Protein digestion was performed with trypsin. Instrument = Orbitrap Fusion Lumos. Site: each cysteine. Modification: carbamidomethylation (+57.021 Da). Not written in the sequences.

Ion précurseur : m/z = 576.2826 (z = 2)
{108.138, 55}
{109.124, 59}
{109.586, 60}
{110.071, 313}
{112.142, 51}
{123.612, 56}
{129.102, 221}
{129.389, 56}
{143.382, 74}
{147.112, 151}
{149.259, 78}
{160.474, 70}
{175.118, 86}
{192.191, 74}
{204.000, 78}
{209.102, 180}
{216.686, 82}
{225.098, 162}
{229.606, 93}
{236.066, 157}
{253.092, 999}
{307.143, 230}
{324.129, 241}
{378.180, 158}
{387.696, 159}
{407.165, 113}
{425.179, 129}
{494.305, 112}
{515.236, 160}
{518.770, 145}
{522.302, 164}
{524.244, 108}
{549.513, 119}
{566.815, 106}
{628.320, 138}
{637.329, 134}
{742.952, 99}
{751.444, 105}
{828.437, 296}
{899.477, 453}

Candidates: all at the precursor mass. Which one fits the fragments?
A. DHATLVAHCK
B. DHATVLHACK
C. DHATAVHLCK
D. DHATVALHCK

Choose B, DHATVLHACK. A count of matched b and y ions gives 10 for A, 14 for B, 8 for C and 10 for D.

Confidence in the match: secure
Explained peaks: 147.112 y1, 307.143 y2, 378.180 y3, 515.236 y4, 628.320 y5, 828.437 y7, 899.477 y8, 518.770 y9^2+, 253.092 b2, 324.129 b3, 425.179 b4, 524.244 b5, 637.329 b6, 387.696 b7^2+, 129.102 y1-18, 407.165 b4-18, 225.098 a2, 209.102 int. HA, 110.071 imm(H)